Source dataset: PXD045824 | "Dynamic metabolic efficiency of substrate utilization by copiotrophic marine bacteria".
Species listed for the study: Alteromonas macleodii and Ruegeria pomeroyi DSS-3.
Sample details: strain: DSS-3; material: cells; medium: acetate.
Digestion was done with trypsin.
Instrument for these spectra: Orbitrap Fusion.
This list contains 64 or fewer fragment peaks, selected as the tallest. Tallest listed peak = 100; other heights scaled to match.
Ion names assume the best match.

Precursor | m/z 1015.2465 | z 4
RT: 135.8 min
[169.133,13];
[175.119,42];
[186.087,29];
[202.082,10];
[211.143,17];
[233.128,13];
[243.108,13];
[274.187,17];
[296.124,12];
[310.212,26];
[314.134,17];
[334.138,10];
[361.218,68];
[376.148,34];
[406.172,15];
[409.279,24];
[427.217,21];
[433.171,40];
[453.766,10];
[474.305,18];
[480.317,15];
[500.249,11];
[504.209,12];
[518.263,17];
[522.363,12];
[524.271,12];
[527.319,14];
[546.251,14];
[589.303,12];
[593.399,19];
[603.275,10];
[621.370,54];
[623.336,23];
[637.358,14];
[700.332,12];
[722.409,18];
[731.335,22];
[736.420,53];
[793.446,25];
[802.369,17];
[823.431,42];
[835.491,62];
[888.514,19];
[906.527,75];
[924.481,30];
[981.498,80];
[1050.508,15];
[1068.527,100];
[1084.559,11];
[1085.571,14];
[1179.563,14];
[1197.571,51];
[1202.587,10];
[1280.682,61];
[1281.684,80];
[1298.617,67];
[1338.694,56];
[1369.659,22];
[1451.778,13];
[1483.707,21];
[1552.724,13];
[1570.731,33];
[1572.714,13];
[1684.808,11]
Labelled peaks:
  175.119 y1
  186.087 int GQ
  202.082 int SN
  211.143 b2
  243.108 int GGQ
  274.187 y2
  296.124 int PSE-H2O
  310.212 int PLV
  314.134 int PSE
  334.138 int FDA
  361.218 y3
  376.148 int PYD
  406.172 int GQYG
  409.279 int PLVV
  427.217 b4
  433.171 int PYDG
  474.305 y4
  480.317 int PLVVA
  524.271 b5
  546.251 int PYDGI
  603.275 int PYDGIG
  621.370 y5
  623.336 int PSEPLV
  637.358 b6
  736.420 b7
  823.431 y7
  835.491 b8
  888.514 b9-H2O
  906.527 b9
  924.481 y8
  981.498 y9
  1050.508 y10-H2O
  1068.527 y10
  1179.563 y11-H2O
  1197.571 y11
  1281.684 b12
  1298.617 y12
  1338.694 b13
  1369.659 y13
  1451.778 b14
  1483.707 y14
  1552.724 y15-H2O
  1570.731 y15
Hits:
1. LPSEPLVVAPYDGIGQYGGQFDALSNATESGTSDFLSVR (confidence 99%)
Elemental formula: C180H273N45O62; Share of listed intensity explained: 80%; Bond coverage: 24 of 38; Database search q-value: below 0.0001; Protein: Oligopeptide ABC transporter, periplasmic oligopeptide-binding protein (SPO0706, Q5LVJ5); Position in protein: 83-121; Observed mass: 4056.957 Da; Residues the ladder does not order: L1-P2, S3-E4, P10-D12, G15-L24, S33-D34
Likely also present: KDLGIC[Carbamidomethyl]LDTANETGASLPVTALVDQFYK (3+, m/z 1013.85): b5 527.319, y5 700.332, y9 1084.559, y11 1280.682